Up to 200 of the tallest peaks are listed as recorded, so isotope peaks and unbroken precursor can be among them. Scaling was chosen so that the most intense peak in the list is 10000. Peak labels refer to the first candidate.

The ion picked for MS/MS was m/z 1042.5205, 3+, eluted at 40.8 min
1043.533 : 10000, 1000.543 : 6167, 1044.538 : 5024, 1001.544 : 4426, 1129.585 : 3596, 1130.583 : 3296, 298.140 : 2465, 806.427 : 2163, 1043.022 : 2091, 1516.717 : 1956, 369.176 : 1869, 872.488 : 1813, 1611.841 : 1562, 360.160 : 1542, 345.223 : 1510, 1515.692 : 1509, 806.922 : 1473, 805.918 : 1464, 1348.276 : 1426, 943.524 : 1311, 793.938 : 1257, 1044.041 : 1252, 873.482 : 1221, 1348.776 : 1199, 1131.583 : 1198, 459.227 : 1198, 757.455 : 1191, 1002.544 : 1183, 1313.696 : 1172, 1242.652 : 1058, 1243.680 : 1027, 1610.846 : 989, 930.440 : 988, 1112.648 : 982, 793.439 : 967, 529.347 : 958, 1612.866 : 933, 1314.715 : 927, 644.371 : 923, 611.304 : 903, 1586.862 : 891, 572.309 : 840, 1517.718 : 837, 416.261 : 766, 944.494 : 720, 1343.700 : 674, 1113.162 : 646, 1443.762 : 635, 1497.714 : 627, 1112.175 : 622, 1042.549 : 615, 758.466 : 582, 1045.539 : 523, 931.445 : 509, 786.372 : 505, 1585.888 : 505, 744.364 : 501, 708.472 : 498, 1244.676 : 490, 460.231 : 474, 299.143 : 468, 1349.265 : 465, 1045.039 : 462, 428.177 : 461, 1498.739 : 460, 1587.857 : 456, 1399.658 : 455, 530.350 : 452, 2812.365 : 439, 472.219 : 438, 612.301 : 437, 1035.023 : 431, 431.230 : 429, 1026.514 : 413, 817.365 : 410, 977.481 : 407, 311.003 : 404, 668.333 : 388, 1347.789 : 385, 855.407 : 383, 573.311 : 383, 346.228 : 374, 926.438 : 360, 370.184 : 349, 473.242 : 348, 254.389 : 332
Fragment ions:
298.14  internal PAE
299.14  internal PAE isotope
345.22  y3
346.23  y3 isotope
360.16  b3
369.18  internal APAE
416.26  y4
431.23  a4
459.23  b4
460.23  b4 isotope
472.22  internal IN(+0.98)GW
473.24  internal MEVI
529.35  y5
530.35  y5 isotope
572.31  b5
573.31  b5 isotope
611.30  internal PAEALE
644.37  y6
744.36  b7
757.46  y7
805.92  y16^2+
806.43  y16^2+ isotope
806.92  y16^2+ 2nd isotope
872.49  y8
930.44  b8
931.45  b8 isotope
943.52  y9
1000.54  y10
1001.54  y10 isotope
1002.54  y10 2nd isotope
1026.51  b9-17
1129.59  y11
1130.58  y11 isotope
1131.58  y11 2nd isotope
1242.65  y12
1313.70  y13
1497.71  b15-18
1515.69  b15
1610.85  y16
1611.84  y16 isotope
Putative IDs: {"VMEVIN(+0.98)GWLTADGGAPAEALEGADLDLAVAR": "95%"}
Mods: deamidation on N6
Mass error: +0.3 ppm
Explained intensity: 54%
Bonds covered: 17 of 30
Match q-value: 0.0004
Protein's organism: Myxococcus xanthus
Observed mass: 3124.540 Da
Residues whose order the peaks leave open: V1-E3, N6-G7, L9-A15, P16-E18, V29-R31

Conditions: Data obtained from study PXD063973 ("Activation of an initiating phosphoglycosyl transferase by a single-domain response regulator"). Species: Myxococcus xanthus DK 1622. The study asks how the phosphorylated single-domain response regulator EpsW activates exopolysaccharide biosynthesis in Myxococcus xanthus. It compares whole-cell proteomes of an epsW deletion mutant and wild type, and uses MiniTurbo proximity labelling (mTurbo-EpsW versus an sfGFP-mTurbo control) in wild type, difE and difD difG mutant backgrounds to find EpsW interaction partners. Sample details: strain: DK1622 background; material: cells. The peptides result from digestion with trypsin. Instrument and fragmentation method: Orbitrap Exploris 480, HCD.